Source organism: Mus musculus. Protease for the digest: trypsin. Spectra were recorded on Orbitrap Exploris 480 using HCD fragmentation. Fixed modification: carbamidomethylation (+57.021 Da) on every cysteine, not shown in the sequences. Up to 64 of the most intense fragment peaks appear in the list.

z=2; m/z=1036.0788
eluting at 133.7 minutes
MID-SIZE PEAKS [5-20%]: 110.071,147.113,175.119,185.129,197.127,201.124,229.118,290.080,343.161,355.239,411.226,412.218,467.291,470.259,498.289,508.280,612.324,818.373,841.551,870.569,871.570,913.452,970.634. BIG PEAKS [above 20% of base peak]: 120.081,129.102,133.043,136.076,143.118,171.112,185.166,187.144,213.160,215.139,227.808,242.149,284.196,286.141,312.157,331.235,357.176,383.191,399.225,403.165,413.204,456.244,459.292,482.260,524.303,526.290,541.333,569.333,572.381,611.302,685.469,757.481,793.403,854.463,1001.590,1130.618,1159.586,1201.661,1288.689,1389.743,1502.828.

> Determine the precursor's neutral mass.
That works out to 2070.143 Da: (m/z − 1.00728) × 2.

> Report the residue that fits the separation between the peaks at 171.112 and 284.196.
Peak-to-peak difference 113.084; matches leucine or isoleucine (L/I), residue mass 113.084.

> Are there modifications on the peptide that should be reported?
Negative.

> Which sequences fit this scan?
1. AVLDGLLTSAECGVLLQLAK 0.99

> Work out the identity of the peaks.
y1 +K 147.11; y3 +LA 331.24; y4 +Q 459.29; y5 +L 572.38; y6 +L 685.47; y8 +GV 841.55; y9 +C 1001.59; y10 +E 1130.62; y11 +A 1201.66; y12 +S 1288.69; y13 +T 1389.74; y14 +L 1502.83; b2 +AV 171.11; b3 +L 284.20; b4 +D 399.23; b5 +G 456.24; b6 +L 569.33; y1-H2O 129.10; y2-NH3 201.12; a2 143.12; a6 541.33; internal LA 185.13; internal VL-CO 185.17; internal LT-CO 187.14; internal LT-H2O 197.13; internal VL 213.16; internal LT 215.14; internal LD 229.12; internal LQ 242.15; internal LDG 286.14; internal EC 290.08; imm. C(cam) 133.04

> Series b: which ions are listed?
b2, b3, b4, b5 and b6.

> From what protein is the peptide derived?
Prolyl 3-hydroxylase 3 (P3h3, Q8CG70), residues 463 to 482.

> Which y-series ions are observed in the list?
y1, y3, y4, y5, y6, y8, y9, y10, y11, y12, y13 and y14.